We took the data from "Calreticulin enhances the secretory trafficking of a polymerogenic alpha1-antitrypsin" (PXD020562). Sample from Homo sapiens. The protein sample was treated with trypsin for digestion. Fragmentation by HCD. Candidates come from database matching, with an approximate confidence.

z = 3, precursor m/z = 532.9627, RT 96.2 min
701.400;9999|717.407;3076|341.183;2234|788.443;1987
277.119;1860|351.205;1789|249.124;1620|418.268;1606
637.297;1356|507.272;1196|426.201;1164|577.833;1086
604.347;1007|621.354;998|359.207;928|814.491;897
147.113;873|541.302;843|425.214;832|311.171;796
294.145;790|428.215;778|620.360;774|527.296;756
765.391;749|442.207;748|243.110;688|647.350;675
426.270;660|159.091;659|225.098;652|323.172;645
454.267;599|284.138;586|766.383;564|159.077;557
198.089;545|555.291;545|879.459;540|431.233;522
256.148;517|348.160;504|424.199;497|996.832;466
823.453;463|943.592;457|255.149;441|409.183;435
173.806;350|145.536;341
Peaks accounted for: 147.113 -> y1+ | 159.077 -> internal SA | 159.091 -> imm. W | 225.098 -> b2-H2O+ | 243.110 -> b2+ | 341.183 -> internal PDK | 351.205 -> y6++ | 418.268 -> y4+ | 425.214 -> b4-H2O+ | 426.201 -> b4-NH3+ | 428.215 -> internal SPDK | 442.207 -> internal PWSA | 454.267 -> internal PDKI | 555.291 -> internal PWSAL | 577.833 -> y10++ | 604.347 -> y5+ | 621.354 -> y11++ | 637.297 -> b6-H2O+ | 701.400 -> y6+ | 765.391 -> b7-H2O+ | 766.383 -> b7-NH3+ | 814.491 -> y7+ | 879.459 -> b8-NH3+
ID: QNISPDKIPWSALK
Est. probability: 0.99
PTMs: none | Chemical formula: C73H117N19O21 | Monoisotopic mass: 1595.8671 Da | Precursor mass error: -0.5 ppm | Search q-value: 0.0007 | Observed mass: 1595.866 Da